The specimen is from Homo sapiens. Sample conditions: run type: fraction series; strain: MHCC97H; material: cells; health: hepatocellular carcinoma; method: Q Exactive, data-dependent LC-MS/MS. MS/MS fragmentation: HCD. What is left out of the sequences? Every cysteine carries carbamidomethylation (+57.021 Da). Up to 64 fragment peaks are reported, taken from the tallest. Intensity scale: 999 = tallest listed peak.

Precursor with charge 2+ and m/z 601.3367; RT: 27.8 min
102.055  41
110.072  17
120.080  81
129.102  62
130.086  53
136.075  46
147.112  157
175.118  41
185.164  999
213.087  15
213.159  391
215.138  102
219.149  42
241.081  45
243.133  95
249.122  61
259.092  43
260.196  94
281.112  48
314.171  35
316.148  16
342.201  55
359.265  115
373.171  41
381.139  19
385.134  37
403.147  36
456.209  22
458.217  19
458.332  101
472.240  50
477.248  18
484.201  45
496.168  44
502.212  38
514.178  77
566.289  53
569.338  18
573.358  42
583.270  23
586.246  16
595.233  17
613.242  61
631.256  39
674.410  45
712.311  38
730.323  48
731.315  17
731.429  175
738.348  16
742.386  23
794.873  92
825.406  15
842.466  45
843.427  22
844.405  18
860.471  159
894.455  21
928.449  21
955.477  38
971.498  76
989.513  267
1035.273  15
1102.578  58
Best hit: VLEEGTDVVIK [secure, 99%]
Modifications: none | Molecular formula: C53H92N12O19 | Precursor error: -1.1 ppm | Source protein: Isoleucine--tRNA ligase, mitochondrial (IARS2, Q9NSE4) | Position in protein: 435-445 | Neutral mass: 1200.659 Da | Residues whose order the peaks leave open: V1-L2
What each peak is: 102.055 imm. E, 129.102 y1-H2O, 130.086 y1-NH3, 147.112 y1, 185.164 a2, 213.159 b2, 215.138 internal LE-CO, 241.081 internal EE-H2O, 243.133 internal LE, 259.092 internal EE, 260.196 y2, 314.171 internal DVV, 316.148 internal TDV, 342.201 b3, 359.265 y3, 373.171 internal GTDV, 403.147 internal EGTD, 458.332 y4, 573.358 y5, 674.410 y6, 731.429 y7, 825.406 b8-H2O, 842.466 y8-H2O, 860.471 y8, 971.498 y9-H2O, 989.513 y9